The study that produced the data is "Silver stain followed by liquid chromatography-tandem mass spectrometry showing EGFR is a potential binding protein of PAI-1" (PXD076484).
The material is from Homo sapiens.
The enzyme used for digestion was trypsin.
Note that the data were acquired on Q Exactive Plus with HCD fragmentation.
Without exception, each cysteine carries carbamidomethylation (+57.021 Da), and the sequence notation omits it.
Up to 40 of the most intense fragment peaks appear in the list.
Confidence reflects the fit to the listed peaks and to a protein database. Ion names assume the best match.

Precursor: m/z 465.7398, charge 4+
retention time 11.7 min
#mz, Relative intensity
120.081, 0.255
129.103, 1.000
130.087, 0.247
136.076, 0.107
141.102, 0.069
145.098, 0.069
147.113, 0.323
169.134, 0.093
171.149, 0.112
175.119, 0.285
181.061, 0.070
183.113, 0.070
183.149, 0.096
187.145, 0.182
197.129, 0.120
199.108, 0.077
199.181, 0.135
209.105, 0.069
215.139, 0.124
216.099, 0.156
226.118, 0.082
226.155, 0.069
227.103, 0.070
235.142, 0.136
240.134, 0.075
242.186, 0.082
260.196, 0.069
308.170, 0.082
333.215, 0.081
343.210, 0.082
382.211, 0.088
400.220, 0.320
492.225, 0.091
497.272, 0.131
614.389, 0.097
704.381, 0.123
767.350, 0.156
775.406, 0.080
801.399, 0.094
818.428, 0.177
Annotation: 147.113 [y1+], 492.225 [y4+], 767.350 [y6+], 226.155 [b2+], 400.220 [b4+], 497.272 [b5+], 129.103 [y1-H2O+], 130.087 [y1-NH3+], 382.211 [b4-H2O+], 240.134 [b5-H2O++], 120.081 [Imm-F]
Candidate sequences:
1. KPSSPPEELKFQCGQK (0.90)
PTMs: only the fixed ones | Formula: C81H130N22O26S | Mass error: +2.9 ppm | Share of listed intensity explained: 47% | Bonds covered: 6 of 15 | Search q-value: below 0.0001 | Protein match: Urokinase-type plasminogen activator (PLAU, P00749) | Residues: 156-171